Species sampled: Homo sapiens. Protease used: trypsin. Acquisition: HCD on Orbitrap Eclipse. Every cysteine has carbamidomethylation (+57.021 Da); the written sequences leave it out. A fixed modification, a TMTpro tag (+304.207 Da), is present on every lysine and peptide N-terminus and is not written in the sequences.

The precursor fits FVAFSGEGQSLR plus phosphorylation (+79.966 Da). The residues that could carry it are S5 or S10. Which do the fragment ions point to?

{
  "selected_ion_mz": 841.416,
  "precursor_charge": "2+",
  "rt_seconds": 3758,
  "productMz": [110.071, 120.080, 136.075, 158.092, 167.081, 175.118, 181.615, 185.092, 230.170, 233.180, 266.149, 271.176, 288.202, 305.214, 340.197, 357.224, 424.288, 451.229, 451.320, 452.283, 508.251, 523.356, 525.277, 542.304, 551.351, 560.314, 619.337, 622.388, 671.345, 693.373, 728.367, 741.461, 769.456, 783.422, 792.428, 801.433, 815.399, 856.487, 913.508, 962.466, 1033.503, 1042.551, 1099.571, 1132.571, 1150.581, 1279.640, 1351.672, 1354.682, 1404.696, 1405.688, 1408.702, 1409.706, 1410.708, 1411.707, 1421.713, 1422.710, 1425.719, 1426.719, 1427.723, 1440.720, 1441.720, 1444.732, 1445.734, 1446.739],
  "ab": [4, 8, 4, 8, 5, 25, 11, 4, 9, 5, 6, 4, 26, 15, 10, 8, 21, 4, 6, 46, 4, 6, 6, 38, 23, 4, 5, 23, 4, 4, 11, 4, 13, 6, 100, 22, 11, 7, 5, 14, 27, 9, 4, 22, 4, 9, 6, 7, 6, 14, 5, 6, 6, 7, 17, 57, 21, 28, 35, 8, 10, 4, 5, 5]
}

So it is S10: FVAFSGEGQS(ph)LR. For b5 at 856.487, b6 at 913.508 and b7 at 1042.551, S10 gives a match and placement on S5 gives none.

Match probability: 0.99
Interpreted peaks:
120.080  F immonium
158.092  y1-17
175.118  y1
271.176  y2-17
288.202  y2
305.214  cleaved tag
357.224  y3-98
424.288  a1
452.283  b1
523.356  a2
542.304  y5-98
551.351  b2
622.388  b3
671.345  y6-98
728.367  y7-98
741.461  a4
769.456  b4
792.428  p-98^2
815.399  y8-98
856.487  b5
913.508  b6
962.466  y9-98
1033.503  y10-98
1042.551  b7
1099.571  b8
1132.571  y11-98